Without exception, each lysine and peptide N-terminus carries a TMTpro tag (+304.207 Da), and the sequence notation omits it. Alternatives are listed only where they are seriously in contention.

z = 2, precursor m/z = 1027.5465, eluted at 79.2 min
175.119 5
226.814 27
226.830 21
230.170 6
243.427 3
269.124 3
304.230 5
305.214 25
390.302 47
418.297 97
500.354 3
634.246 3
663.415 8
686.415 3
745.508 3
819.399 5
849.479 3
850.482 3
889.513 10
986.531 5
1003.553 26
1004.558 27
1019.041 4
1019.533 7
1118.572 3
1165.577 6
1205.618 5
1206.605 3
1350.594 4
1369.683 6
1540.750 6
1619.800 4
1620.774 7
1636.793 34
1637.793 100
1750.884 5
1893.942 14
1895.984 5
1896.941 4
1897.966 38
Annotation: y1 +R (175.119); y4 +LVL (500.354); y5 +Y (663.415); y7 +PE (889.513); y8 +N (1003.553); y9 +D (1118.572); y10 +S (1205.618); y14 (1636.793); b1 +L (418.297); b4 +PGN (686.415); b5 +Y (849.479); b8 +SDN (1165.577); y8-NH3 (986.531); a1 (390.302); precursor-NH3++ (1019.041); int PGN (269.124); int PGNYSD (634.246); tag ion (305.214); y8 M+1 (1004.558)
Proposed peptide: LPGNYSDNPEYLVLR
ID confidence: 99%
Molecular formula: C87[13C]7H145N21[15N]2O28
Error: -1.0 ppm
Bond coverage: 9 of 14
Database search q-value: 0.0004
From protein: Uncharacterized protein (Bd3702, Q6MH56)
Protein's organism: Bdellovibrio bacteriovorus
Stretches of unproven order: P2-N4, P9-E10, L12-L14

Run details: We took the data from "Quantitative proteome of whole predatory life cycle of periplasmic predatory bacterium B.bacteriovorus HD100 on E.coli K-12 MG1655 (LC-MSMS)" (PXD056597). This sample is of Bdellovibrio bacteriovorus HD100 origin. Sample conditions: strain: HD100 and K-12 MG1655; material: cell pellet; genotype: wild type; medium: Ca/HEPES buffer. The peptides come from proteins digested with trypsin. Note that the instrument was Orbitrap Fusion Lumos.